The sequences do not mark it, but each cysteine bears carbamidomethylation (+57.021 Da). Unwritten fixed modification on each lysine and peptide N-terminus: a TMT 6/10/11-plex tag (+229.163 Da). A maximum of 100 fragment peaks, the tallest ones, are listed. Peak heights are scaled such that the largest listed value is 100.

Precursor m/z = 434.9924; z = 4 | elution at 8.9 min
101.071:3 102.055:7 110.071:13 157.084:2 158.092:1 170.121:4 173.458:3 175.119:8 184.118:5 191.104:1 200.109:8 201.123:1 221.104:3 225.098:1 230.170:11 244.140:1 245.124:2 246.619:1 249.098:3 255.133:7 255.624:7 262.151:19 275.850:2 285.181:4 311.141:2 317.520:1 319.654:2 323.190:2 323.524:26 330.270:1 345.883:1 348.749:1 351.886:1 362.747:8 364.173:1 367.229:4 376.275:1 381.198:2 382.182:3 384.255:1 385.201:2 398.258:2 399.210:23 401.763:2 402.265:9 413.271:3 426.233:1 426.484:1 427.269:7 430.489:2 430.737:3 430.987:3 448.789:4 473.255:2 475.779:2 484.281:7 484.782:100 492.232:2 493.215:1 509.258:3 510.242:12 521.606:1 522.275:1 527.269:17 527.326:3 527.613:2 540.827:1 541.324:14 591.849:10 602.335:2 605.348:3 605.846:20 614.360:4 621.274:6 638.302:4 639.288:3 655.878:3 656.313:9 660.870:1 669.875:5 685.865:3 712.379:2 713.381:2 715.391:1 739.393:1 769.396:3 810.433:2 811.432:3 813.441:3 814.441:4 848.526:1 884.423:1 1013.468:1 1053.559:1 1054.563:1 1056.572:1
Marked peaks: Imm-Q = 101.071 | Imm-E = 102.055 | Imm-H = 110.071 | y1-NH3 = 158.092 | y1 = 175.119 | b1^2+ = 184.118 | y3-H2O^2+ = 191.104 | y3^2+ = 200.109 | int HS = 225.098 | tag ion = 230.170 | y2-H2O = 244.140 | y2-NH3 = 245.124 | y4-H2O^2+ = 255.133 | y4-NH3^2+ = 255.624 | y2 = 262.151 | b3^3+ = 285.181 | y5-H2O^2+ = 319.654 | b4^3+ = 323.524 | b2^2+ = 362.747 | b1 = 367.229 | y3-H2O = 381.198 | y3-NH3 = 382.182 | y6^2+ = 385.201 | y3 = 399.210 | b3^2+ = 427.269 | precursor-H2O^4+ = 430.489 | precursor-NH3^4+ = 430.737 | precursor-NH3^4+ M+1 = 430.987 | b4-H2O^2+ = 475.779 | b4^2+ = 484.782 | y4-H2O = 509.258 | y4-NH3 = 510.242 | y4 = 527.269 | b5^2+ = 541.324 | int KED = 602.335 | b6^2+ = 605.846 | y5-H2O = 638.302 | y5-NH3 = 639.288 | y5 = 656.313 | b7-H2O^2+ = 660.870 | b7^2+ = 669.875 | y9^2+ = 685.865 | y6 = 769.396 | y7 = 884.423 | y8 = 1013.468
Top hit: HKEDLEQHSR
Reliability: 0.99
Close rivals: none close
Modified residues: only the fixed ones
Mass error: +1.9 ppm
Bonds covered: 9 of 9
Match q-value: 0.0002
Protein: Transmembrane protein 191B (TMEM191B, P0C7N4)
Residues: 136-145
Observed mass: 1735.940 Da

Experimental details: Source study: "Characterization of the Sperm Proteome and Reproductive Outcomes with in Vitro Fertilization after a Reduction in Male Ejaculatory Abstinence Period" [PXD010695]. Source species: Homo sapiens. Sperm proteins digested with trypsin; label-free LC-MS/MS proteomics and analysis of lysine modifications (trimethyl, butyryl, propionyl, malonyl). Recorded for this sample: material: sperm from semen; clinical group: normal. The sample was digested using trypsin. Instrument used: Orbitrap Fusion. Fragmentation used: HCD.